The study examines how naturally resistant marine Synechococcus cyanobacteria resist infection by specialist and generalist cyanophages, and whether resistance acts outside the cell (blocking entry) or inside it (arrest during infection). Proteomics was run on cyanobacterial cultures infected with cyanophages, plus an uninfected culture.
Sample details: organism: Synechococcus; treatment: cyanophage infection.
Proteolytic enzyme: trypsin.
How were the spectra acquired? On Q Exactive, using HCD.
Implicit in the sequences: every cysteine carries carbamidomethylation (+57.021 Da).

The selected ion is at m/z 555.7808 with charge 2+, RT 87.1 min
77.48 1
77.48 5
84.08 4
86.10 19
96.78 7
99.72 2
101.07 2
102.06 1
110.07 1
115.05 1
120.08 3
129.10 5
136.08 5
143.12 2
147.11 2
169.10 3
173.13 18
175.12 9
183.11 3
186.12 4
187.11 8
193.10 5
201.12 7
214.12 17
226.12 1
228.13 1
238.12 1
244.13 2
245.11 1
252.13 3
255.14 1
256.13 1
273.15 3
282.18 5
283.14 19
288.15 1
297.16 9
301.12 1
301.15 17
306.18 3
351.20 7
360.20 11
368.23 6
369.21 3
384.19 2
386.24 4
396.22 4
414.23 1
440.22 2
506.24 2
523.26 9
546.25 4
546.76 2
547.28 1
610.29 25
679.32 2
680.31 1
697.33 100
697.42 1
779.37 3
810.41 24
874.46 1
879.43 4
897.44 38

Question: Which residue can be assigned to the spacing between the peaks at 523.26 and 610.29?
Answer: Spacing 87.03 -> serine (S), residue mass 87.03.

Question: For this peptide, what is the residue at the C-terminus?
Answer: R (arginine).

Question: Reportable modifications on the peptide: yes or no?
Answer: None.

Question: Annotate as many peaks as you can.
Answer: 175.12 y1 +R, 360.20 y3 +GQ, 523.26 y4 +Y, 610.29 y5 +S, 697.33 y6 +S, 810.41 y7 +I, 897.44 y8 +S, 115.05 b2 +GG, 214.12 b3 +V, 301.15 b4 +S, 414.23 b5 +I, 506.24 y4-NH3, 879.43 y8-H2O, 440.22 y8-H2O++, 283.14 b4-H2O, 396.22 b5-H2O, 186.12 a3, 273.15 a4, 386.24 a5, 169.10 internal VS-H2O, 173.13 internal SI-CO, 183.11 internal SI-H2O, 187.11 internal VS, 201.12 internal SI, 226.12 internal GVS-H2O, 244.13 internal GVS, 288.15 internal SIS, 86.10 immonium L/I, 101.07 immonium Q, 136.08 immonium Y

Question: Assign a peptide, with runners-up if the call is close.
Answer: {"GGVSISSYGQR": "99%"}

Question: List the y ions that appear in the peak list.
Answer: y1, y3, y4, y5, y6, y7 and y8.

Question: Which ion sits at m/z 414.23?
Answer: The peak at m/z 414.23 comes from b5, that is, the first 5 residues (GGVSI), charge 1+.